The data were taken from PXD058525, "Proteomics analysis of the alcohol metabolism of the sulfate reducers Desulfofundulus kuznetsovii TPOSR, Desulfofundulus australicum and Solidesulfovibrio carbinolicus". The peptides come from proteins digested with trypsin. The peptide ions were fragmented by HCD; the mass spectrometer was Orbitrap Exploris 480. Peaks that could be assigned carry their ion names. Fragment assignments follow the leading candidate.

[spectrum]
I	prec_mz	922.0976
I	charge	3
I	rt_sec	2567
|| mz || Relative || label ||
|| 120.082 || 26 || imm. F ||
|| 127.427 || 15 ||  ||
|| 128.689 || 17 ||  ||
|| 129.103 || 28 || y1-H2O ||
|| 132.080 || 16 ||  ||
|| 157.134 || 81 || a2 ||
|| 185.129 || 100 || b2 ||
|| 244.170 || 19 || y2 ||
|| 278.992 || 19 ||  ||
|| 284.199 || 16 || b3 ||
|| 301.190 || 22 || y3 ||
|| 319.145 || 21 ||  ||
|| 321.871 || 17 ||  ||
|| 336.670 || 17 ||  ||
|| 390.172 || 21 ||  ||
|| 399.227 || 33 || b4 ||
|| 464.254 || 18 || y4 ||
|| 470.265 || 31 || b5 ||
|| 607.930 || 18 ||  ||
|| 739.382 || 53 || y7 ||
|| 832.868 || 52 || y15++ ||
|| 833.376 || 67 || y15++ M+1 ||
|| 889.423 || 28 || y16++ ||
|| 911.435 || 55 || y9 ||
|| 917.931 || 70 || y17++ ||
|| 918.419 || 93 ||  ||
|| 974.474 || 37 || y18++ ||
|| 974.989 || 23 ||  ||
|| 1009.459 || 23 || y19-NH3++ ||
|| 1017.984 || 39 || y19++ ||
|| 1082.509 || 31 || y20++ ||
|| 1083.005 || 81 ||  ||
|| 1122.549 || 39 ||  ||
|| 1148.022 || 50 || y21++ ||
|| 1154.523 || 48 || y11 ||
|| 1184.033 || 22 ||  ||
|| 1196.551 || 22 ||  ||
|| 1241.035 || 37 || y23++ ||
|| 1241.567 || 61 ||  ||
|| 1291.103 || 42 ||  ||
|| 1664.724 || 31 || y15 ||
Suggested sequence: ALVDAMESIGLPYEVNEGDGAFYGPK with a sodium ion in place of a proton (+21.982 Da) (unlocalised) (confidence 90%)
Protein: Threonine--tRNA ligase (thrS, A0A4P6HMY1)